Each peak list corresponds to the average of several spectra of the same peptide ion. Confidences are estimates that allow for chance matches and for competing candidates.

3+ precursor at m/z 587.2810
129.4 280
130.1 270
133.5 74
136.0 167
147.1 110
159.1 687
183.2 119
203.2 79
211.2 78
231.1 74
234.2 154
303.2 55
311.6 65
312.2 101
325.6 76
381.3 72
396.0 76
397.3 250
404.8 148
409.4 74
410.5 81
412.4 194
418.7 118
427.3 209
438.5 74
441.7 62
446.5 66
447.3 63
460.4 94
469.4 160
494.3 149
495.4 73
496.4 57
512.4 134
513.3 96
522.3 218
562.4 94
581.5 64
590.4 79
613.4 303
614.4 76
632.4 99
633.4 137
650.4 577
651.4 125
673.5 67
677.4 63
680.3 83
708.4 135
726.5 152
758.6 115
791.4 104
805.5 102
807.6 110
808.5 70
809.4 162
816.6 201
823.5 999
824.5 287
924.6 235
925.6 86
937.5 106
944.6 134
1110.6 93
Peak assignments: y1-NH3 = 130.1 | Imm-Y = 136.0 | y1 = 147.1 | Imm-W = 159.1 | y2 = 234.2 | y3 = 397.3 | y7²⁺ = 412.4 | b7²⁺ = 418.7 | b8-H2O²⁺ = 460.4 | b8²⁺ = 469.4 | y4-H2O = 494.3 | y4 = 512.4 | precursor-H2O³⁺ = 581.5 | y5 = 613.4 | y5 M+1 = 614.4 | b6-H2O = 632.4 | b6-NH3 = 633.4 | b6 = 650.4 | b6 M+1 = 651.4 | b12-H2O²⁺ = 673.5 | y6-H2O = 708.4 | y6 = 726.5 | y7-H2O = 805.5 | b14²⁺ or y14-H2O²⁺ = 807.6 | y14²⁺ = 816.6 | y7 = 823.5 | y7 M+1 = 824.5 | y8 = 924.6 | y8 M+1 = 925.6 | b8 = 937.5 | y9 = 1110.6
Rank 1: KPDDGHWTPLTDYSK - confident, 99%
Modifications: none
Formula: C79H114N20O26
Monoisotopic mass: 1758.8213 Da
Matched intensity: 66%
Order not shown by the fragments: P2-H6

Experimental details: The biological source of the sample is Zea mays. For these spectra the fragmentation method was HCD. Fragment masses are of low resolution, good to about 0.5 m/z.